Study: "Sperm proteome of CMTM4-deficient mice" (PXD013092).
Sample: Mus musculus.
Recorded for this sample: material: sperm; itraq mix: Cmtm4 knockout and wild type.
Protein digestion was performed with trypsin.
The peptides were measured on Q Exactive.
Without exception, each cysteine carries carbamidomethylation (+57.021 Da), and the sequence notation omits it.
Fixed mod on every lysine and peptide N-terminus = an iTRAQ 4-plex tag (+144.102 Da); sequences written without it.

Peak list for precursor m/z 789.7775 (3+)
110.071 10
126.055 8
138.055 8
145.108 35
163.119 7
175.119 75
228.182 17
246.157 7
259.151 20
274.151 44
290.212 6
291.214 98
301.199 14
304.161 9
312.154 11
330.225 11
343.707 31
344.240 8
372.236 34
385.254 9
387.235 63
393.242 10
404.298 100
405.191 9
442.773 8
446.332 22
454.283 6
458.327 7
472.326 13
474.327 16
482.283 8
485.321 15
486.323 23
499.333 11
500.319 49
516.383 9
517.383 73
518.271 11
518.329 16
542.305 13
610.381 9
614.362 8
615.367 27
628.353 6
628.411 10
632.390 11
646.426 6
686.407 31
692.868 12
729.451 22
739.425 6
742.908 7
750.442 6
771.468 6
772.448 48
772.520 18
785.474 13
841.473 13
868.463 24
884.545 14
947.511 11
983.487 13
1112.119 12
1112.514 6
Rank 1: GKPDVVVKEDEEYKR
Match probability: 0.90
Other contenders: none found
Modified residues: only the fixed ones
Formula: C94[13C]12H175N25[15N]4O31
Mass error: -7.9 ppm
Backbone bonds with an ion: 11 of 14
Protein match: Acetyl-CoA acetyltransferase, mitochondrial (Acat1, Q8QZT1)
Observed mass: 2366.311 Da
Order not fixed by the main ion series: G1-K2, P3-D4, Y13-K14
What each peak is: 145.108 whole tag, 175.119 y(1), 312.154 int. PDV, 343.707 b(4)++, 393.242 b(5)++, 442.773 b(6)++, 446.332 a(2), 474.327 b(2), 610.381 y(3), 628.411 b(8)++, 686.407 b(4), 692.868 y(8)++, 739.425 y(4), 750.442 b(10)++, 785.474 b(5), 841.473 y(11)++, 868.463 y(5), 884.545 b(6), 947.511 y(13)++, 983.487 y(6)